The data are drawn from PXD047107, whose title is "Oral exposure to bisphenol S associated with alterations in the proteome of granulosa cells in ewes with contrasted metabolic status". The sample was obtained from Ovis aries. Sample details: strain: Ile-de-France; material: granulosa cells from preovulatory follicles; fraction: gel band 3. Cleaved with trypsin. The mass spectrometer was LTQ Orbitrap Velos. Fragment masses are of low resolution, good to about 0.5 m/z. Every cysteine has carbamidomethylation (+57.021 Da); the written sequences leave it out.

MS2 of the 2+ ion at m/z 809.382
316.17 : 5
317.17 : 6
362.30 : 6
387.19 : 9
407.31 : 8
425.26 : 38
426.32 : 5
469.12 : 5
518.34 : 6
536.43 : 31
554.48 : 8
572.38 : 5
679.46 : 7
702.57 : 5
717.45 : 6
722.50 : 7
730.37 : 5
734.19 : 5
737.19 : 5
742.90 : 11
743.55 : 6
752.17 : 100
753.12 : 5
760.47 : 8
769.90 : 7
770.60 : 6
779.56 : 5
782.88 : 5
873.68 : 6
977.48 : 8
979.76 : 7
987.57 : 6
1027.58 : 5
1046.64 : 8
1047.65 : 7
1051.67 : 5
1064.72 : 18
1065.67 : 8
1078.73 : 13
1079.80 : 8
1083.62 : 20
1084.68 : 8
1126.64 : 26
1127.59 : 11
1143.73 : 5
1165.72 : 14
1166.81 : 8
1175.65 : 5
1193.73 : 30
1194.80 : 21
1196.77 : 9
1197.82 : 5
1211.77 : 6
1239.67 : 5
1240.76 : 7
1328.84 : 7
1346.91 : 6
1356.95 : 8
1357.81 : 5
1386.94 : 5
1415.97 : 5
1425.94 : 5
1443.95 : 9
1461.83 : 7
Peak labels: -
Peptide: none found
Precursor neutral mass: 1616.749 Da